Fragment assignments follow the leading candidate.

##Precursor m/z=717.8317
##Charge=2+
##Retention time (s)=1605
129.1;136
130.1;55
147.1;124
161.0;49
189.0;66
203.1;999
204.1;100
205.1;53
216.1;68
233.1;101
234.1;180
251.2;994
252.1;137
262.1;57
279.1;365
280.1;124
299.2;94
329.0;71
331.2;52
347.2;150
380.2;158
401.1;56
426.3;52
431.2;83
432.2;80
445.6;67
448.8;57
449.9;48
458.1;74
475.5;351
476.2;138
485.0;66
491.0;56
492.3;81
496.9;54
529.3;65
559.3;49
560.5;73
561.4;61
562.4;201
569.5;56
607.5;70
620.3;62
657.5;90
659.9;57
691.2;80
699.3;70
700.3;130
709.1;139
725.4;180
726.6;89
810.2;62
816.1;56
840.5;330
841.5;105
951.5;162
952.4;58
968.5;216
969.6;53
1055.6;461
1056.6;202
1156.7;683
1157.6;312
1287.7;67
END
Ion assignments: 147.1 = y1 +K, 234.1 = y2 +S, 347.2 = y3 +L, 475.5 = y4 +Q, 562.4 = y5 +S, 725.4 = y6 +Y, 840.5 = y7 +D, 968.5 = y8 +Q, 485.0 = y8^2, 1055.6 = y9 +S, 1156.7 = y10 +T, 1287.7 = y11 +M, 279.1 = b2 +FM, 380.2 = b3 +T, 129.1 = y1-18, 216.1 = y2-18, 951.5 = y8-17, 262.1 = b2-17, 251.2 = a2, 709.1 = prec-18^2, 726.6 = y6 M+1, 841.5 = y7 M+1, 952.4 = y8-17 M+1, 969.6 = y8 M+1, 1056.6 = y9 M+1, 1157.6 = y10 M+1
Hits: {"FMTSQDYSQLSK": "99%"}
Calculated mass: 1433.6497 Da | Error: -0.6 ppm | Explained intensity: 61% | Backbone bonds with an ion: 11 of 11 | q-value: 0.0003 | Taxon: Ruminiclostridium cellulolyticum

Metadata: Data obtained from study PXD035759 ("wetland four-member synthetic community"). Cleaved with trypsin. Measured on LTQ Orbitrap Elite (HCD). Fragments were measured at unit resolution, so match them within 0.5 m/z.